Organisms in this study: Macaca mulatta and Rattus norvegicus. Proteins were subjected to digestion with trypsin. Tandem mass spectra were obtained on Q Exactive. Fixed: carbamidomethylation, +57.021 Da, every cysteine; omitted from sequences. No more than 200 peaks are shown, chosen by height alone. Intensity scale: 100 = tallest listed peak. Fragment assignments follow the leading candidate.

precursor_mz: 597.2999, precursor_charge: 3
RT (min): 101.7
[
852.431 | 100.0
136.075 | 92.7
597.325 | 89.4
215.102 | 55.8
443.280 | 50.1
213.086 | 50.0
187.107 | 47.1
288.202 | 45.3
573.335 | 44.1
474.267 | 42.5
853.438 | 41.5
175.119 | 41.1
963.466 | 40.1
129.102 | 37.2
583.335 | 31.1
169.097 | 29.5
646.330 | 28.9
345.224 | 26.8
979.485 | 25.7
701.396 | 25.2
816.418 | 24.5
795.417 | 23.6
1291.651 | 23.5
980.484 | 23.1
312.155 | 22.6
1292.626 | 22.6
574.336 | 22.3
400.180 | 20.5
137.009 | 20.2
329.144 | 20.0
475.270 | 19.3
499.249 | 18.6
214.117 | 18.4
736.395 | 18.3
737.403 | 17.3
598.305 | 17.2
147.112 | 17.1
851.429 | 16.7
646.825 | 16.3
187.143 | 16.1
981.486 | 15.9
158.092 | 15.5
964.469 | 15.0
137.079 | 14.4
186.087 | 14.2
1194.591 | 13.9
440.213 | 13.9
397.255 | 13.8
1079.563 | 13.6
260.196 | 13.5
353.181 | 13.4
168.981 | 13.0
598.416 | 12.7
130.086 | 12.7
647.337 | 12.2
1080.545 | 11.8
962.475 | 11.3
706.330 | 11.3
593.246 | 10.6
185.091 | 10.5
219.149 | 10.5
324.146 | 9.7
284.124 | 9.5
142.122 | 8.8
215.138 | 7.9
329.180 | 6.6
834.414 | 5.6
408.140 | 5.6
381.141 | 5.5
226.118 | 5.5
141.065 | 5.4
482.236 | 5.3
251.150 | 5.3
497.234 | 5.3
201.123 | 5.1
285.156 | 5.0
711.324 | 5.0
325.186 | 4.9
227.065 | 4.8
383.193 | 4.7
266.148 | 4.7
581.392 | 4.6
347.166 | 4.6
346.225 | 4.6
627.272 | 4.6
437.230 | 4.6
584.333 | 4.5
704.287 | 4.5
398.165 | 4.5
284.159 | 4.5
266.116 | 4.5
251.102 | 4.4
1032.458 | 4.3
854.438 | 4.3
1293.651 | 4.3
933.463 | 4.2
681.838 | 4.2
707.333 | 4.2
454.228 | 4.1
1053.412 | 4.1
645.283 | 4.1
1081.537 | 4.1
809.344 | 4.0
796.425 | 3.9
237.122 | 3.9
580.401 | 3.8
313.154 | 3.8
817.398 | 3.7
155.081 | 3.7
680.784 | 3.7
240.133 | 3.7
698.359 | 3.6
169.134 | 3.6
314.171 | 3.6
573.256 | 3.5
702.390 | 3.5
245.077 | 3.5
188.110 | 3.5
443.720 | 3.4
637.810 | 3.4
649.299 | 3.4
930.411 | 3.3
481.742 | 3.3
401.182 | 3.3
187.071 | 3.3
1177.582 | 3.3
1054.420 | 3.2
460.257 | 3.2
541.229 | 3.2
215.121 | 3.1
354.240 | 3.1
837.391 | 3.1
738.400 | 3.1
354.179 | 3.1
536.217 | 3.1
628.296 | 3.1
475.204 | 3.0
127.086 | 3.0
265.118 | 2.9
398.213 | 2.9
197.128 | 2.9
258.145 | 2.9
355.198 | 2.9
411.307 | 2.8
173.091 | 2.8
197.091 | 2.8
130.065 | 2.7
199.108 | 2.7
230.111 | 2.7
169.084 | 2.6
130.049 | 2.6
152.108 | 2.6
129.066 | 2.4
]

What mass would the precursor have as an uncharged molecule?
Neutral mass: 1788.878 Da; formula: (m/z − 1.00728) × 3.

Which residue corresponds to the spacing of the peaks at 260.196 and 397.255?
The gap equals 137.059 and corresponds to histidine (H), which has a residue mass of 137.059.

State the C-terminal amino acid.
Lysine, written K.

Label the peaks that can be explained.
147.112  y1 +K
260.196  y2 +L
397.255  y3 +H
583.335  y4 +W
698.359  y5 +D
795.417  y6 +P
398.213  y6++
852.431  y7 +G
1079.563  y9 +VQ
1194.591  y10 +D
1291.651  y11 +P
646.330  y11++
681.838  y12++ +A
215.102  b2 +VD
314.171  b3 +V
499.249  b5 +NA
711.324  b7 +PD
129.102  y1-H2O
130.086  y1-NH3
834.414  y7-H2O
962.475  y8-H2O
963.466  y8-NH3
481.742  y8-H2O++
482.236  y8-NH3++
1177.582  y10-NH3
637.810  y11-NH3++
837.391  y15-NH3++
197.091  b2-H2O
187.107  a2
284.124  APD internal
285.156  VNA internal
312.155  PDV internal
329.144  DVN internal
383.193  APDV internal
398.165  NAPD internal
400.180  DVNA internal
437.230  WHL internal
440.213  PDVQ internal
497.234  PDVQG internal
188.110  a2 iso1
401.182  DVNA internal iso1
796.425  y6 iso1
853.438  y7 iso1
854.438  y7 iso2
964.469  y8-NH3 iso1

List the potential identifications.
VDVNAPDVQGPDWHLK
Certainty: 0.99

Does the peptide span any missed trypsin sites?
Missed sites: 0.

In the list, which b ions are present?
b2, b3, b5 and b7.

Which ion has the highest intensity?
m/z 852.431 represents y7, namely the last 7 residues (GPDWHLK), charge 1+.